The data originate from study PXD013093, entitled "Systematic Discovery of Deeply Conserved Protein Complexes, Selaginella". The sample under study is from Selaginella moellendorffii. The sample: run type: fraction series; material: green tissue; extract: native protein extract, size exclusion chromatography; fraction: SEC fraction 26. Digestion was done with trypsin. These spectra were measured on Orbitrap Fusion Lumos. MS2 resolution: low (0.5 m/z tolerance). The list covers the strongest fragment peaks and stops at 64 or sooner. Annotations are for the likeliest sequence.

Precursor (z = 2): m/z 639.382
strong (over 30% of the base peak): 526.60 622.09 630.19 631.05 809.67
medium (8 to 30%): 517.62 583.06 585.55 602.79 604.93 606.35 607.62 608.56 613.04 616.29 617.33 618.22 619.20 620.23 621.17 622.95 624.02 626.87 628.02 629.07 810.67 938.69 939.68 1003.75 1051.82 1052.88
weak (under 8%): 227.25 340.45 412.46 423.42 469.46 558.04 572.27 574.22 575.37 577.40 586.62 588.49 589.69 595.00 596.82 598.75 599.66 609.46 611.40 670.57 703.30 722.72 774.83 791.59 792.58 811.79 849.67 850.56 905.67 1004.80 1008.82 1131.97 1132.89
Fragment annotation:
- 630.19: precursor-H2O 2+
- 526.60: y9 2+
- 809.67: y7
- 1051.82: y9
- 938.69: y8
- 1003.75: b9
- 583.06: y10 2+
- 608.56: y5
- 939.68: y8 iso1
- 517.62: y9-H2O 2+
- 810.67: y7 iso1
- 1052.88: y9 iso1
- 722.72: y6
- 792.58: y7-NH3
- 1004.80: b9 iso1
- 227.25: b2
- 412.46: y3
- 609.46: y5 iso1
- 469.46: b4
- 670.57: b6
- 340.45: b3
- 849.67: b8-NH3
- 791.59: y7-H2O
Ranking:
  LLLESNPVHKK, 50%
  ILLESNPVHKK, 50%
The I/L forms fit the peaks equally well.
Neutral mass: 1276.749 Da